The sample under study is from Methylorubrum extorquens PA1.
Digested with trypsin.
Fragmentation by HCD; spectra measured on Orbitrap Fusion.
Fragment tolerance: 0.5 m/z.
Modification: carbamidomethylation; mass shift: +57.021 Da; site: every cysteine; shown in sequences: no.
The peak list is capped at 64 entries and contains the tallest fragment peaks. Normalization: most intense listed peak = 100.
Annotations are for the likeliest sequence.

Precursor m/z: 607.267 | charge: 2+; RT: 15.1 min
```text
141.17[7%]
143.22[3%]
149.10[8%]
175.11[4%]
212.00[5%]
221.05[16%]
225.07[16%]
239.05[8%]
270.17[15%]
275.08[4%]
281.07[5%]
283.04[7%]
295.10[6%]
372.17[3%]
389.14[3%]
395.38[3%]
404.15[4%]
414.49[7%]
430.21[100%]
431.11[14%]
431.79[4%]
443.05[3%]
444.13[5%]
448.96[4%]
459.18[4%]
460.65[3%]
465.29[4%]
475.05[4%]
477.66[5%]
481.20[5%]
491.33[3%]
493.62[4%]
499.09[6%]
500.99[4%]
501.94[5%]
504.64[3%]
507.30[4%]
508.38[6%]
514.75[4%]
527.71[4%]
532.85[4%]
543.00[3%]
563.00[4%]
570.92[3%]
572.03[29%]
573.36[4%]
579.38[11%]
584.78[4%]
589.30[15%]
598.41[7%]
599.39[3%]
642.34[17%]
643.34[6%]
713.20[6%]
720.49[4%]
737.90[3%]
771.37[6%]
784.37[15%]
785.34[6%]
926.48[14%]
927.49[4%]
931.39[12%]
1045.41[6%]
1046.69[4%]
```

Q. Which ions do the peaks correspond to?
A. 141.17 is a2+, 175.11 is y1+, 283.04 is b3+, 430.21 is y4+, 431.11 is y4+ isotope, 572.03 is y10++ or b5+, 642.34 is y6+, 643.34 is y6+ isotope, 771.37 is y7+, 784.37 is b7+, 785.34 is b7+ isotope, 931.39 is y8+, 1045.41 is y9+

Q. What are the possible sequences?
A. APNCEPDPGTR (prob. 99%)

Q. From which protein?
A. Carbamoyltransferase (KEC54_18150, A0AAX3WCX8), residues 40 to 50; the same sequence is also encoded elsewhere (other genes: 1).

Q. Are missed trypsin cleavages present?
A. Zero missed sites.